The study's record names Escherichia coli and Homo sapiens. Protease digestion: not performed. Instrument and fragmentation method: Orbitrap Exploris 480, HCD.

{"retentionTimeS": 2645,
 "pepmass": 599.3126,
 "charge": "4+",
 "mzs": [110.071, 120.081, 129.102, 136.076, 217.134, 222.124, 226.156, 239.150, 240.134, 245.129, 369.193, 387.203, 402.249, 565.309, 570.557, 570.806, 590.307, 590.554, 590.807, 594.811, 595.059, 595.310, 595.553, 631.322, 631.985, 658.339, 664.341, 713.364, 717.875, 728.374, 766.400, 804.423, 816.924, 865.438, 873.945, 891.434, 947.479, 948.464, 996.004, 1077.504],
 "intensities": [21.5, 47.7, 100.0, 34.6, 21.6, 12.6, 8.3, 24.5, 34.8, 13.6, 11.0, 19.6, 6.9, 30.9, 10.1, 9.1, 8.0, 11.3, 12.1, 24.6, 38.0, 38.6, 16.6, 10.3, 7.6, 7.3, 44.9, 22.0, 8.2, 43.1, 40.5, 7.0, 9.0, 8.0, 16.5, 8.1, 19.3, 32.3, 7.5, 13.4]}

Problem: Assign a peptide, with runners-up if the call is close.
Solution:
#1 QKFPFNTPKTKEGYYYRQV - 99%

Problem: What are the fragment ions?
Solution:
- y(3), 402.249
- y(4), 565.309
- y(5), 728.374
- y(6), 891.434
- y(7), 948.464
- y(8), 1077.504
- y(11)²⁺, 717.875
- y(12)²⁺, 766.400
- y(13)²⁺, 816.924
- y(14)²⁺, 873.945
- y(15)²⁺, 947.479
- y(15)³⁺, 631.985
- y(16)²⁺, 996.004
- y(16)³⁺, 664.341
- y(17)³⁺, 713.364
- y(14)-NH3²⁺, 865.438
- b(2)-H2O, 239.150
- b(2)-NH3, 240.134
- b(2)-H2O²⁺, 120.081
- b(3)-NH3, 387.203
- b(5)-NH3, 631.322
- prec-H2O⁴⁺, 594.811
- prec-NH3⁴⁺, 595.059
- FP-CO internal, 217.134
- PK internal, 226.156
- FP internal, 245.129
- Imm-Y, 136.076
- prec-NH3⁴⁺ iso1, 595.310